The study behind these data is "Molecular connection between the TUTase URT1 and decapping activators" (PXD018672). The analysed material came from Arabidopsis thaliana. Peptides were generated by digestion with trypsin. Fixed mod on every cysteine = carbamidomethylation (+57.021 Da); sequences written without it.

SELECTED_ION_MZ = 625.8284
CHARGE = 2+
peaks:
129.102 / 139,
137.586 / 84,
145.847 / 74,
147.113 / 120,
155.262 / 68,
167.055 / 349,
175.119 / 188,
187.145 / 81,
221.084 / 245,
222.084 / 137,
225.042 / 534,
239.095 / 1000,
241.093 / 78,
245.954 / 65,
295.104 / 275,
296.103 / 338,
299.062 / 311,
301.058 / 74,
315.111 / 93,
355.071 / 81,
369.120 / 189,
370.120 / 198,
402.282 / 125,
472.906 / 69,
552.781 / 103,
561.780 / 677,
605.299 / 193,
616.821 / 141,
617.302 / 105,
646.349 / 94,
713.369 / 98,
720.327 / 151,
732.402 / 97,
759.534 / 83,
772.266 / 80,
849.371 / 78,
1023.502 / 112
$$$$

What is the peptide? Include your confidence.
{"ARVYDDEVRK": "confident, 99%"}

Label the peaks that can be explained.
m/z 129.102: y1-H2O
m/z 147.113: y1
m/z 402.282: y3
m/z 552.781: b9++
m/z 605.299: b5
m/z 616.821: parent-H2O++
m/z 646.349: y5
m/z 720.327: b6
m/z 849.371: b7
m/z 1023.502: y8

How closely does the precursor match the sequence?
Since the calculated m/z is 625.8280, the error works out to +0.6 ppm.

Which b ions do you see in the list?
b5, b6, b7 and b9.

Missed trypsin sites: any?
Total missed: 2 (after R2 and R9).